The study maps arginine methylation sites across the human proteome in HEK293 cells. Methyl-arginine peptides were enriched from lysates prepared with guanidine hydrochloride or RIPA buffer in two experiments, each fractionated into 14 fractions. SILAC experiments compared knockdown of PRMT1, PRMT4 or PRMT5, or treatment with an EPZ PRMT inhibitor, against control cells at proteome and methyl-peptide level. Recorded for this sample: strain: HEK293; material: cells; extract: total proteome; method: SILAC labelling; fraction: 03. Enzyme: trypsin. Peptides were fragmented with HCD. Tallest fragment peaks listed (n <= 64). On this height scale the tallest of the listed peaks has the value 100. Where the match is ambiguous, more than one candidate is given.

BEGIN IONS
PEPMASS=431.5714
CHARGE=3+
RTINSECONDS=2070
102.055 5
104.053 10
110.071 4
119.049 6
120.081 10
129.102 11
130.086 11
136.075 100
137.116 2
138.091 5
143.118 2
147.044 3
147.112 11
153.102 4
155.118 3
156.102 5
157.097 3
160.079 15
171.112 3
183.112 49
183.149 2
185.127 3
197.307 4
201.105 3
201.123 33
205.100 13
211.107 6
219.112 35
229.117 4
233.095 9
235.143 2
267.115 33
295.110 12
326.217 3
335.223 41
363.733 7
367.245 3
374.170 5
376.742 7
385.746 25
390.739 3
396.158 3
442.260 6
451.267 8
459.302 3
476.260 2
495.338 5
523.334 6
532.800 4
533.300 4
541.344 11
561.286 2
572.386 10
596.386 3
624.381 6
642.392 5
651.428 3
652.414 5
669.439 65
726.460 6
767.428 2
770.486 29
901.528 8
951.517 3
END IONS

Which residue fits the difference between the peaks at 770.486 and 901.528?
That is a gap of 131.042, so it matches methionine (M) (residue mass 131.040).

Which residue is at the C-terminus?
Lysine, written K.

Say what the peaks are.
- 147.112: y1 +K
- 459.302: y4 +RGV
- 572.386: y5 +L
- 669.439: y6 +P
- 335.223: y6²⁺
- 770.486: y7 +T
- 385.746: y7²⁺
- 901.528: y8 +M
- 451.267: y8²⁺
- 532.800: y9²⁺ +Y
- 229.117: b2 +EV
- 129.102: y1-H2O
- 130.086: y1-NH3
- 652.414: y6-NH3
- 376.742: y7-H2O²⁺
- 442.260: y8-H2O²⁺
- 211.107: b2-H2O
- 374.170: b3-H2O
- 102.055: a1
- 201.123: a2
- 157.097: GV internal
- 205.100: MT-CO internal
- 233.095: MT internal
- 267.115: YM-CO internal
- 295.110: YM internal
- 367.245: PLR internal
- 396.158: YMT internal
- 523.334: PLRGV internal
- 104.053: imm M
- 136.075: imm Y
- 533.300: y9²⁺ iso1

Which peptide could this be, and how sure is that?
{"EVYMTPLRGVK": "99%"}

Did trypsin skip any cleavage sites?
The chain stayed uncut after R8, which makes 1.

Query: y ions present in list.
y1, y4, y5, y6, y7, y8 and y9.

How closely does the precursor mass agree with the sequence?
Theoretical m/z 431.5726; mass error -2.7 ppm.

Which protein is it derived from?
Condensin complex subunit 3 (NCAPG, Q9BPX3), residues 927 to 937.